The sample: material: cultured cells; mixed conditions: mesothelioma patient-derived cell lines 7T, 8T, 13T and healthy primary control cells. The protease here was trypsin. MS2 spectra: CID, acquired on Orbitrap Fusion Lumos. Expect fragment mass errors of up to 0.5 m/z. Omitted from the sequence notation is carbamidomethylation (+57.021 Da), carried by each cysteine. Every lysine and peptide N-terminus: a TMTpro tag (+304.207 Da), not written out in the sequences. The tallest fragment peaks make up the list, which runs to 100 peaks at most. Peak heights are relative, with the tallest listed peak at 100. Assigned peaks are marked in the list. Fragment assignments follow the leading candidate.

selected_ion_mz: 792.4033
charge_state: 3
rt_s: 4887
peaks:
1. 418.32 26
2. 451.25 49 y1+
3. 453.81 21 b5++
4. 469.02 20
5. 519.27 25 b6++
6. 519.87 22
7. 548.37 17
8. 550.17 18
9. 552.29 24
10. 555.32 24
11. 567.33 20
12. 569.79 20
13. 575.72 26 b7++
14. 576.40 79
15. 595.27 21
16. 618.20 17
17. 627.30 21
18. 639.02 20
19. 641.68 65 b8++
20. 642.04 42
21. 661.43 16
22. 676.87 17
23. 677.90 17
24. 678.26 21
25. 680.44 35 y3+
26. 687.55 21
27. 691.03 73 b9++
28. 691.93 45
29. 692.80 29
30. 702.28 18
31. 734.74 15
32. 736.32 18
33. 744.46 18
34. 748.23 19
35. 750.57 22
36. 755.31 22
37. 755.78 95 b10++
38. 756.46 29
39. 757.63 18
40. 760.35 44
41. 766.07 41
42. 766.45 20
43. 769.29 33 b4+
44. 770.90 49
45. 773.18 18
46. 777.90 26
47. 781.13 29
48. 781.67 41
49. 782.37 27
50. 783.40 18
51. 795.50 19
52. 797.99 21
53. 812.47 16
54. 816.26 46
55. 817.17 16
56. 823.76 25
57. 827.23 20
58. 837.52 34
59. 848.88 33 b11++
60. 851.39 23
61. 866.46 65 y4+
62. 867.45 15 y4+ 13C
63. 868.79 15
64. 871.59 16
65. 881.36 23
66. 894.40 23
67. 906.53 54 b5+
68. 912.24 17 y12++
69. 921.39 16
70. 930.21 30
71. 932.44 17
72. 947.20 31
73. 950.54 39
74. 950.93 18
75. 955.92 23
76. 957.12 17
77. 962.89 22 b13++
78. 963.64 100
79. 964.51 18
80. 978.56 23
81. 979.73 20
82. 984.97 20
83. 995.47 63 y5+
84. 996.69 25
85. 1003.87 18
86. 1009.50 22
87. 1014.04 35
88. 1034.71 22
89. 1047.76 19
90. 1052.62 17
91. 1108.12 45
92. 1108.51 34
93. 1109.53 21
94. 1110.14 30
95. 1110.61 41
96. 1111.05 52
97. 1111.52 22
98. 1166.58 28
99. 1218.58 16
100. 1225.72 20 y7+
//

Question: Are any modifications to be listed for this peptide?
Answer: No, there is none to report.

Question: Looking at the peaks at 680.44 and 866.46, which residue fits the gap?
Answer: A residue mass of 186.08, that of tryptophan (W), matches the observed gap of 186.02.

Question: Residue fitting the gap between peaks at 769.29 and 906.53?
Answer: The peaks are 137.24 apart, matching histidine (H) with residue mass 137.06.

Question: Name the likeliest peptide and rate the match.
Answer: TFTDHMLMVEWNDK
ID confidence: 0.99

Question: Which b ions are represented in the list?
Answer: b4, b5, b6, b7, b8, b9, b10, b11 and b13.

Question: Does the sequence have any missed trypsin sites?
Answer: None were missed.